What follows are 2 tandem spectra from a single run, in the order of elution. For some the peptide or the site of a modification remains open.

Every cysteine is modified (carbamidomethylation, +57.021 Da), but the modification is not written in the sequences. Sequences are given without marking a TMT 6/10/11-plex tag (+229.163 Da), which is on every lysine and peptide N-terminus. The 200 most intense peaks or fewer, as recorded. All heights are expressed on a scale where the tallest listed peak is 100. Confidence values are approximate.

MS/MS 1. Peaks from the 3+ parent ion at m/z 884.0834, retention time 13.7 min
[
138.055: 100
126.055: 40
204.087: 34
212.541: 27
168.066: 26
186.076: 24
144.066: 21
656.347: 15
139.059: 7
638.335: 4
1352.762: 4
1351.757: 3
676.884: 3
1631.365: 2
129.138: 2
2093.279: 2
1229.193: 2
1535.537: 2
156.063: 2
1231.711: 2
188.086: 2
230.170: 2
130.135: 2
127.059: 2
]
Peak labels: -
Hits: not identified

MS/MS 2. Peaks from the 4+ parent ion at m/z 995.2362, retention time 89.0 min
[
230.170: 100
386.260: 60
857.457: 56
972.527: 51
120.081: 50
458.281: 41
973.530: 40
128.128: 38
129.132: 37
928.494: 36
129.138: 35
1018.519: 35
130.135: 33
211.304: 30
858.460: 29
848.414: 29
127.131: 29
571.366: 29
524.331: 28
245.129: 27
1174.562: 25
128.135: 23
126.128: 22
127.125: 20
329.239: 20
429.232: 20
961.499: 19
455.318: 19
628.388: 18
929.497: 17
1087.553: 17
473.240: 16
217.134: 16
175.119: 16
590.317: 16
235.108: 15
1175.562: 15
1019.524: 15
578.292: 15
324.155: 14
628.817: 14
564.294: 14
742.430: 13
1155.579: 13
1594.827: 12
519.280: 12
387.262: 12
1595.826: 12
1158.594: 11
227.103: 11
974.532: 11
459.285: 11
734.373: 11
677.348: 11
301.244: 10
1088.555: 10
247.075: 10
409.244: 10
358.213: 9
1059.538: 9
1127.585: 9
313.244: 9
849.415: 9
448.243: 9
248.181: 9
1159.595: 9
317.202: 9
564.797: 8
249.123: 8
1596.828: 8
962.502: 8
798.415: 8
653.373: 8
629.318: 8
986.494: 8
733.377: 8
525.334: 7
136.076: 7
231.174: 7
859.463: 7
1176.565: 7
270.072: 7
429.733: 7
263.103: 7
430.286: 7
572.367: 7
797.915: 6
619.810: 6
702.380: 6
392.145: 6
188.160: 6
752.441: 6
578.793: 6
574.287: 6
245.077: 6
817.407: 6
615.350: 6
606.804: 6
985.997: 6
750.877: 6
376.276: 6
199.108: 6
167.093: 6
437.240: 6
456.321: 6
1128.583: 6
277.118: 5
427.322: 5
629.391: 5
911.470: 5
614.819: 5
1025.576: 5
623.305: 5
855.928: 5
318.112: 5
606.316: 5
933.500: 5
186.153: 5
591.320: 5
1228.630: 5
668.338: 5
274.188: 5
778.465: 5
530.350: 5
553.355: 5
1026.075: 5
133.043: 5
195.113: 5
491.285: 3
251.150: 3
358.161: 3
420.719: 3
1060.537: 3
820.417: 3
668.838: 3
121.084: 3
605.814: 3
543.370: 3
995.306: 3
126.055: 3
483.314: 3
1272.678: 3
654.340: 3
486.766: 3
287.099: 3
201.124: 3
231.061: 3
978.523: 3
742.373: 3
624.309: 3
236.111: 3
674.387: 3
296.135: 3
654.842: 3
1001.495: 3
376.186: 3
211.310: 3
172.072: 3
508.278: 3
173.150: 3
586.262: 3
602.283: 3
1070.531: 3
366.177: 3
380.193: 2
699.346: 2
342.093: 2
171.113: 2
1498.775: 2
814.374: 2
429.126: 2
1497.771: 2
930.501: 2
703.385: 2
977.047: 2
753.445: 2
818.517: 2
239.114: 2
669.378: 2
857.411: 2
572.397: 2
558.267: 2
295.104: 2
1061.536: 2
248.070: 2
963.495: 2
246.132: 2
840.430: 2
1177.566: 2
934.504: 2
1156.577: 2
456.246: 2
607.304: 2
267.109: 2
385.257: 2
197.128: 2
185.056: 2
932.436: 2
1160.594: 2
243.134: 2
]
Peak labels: -
Hits: unidentified

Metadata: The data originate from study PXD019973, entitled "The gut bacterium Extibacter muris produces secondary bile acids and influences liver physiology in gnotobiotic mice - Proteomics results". Sample organism: Mus musculus. Conditions of this sample: material: liver. Enzyme used for proteolysis: trypsin. The experiment used Q Exactive HF as its mass spectrometer.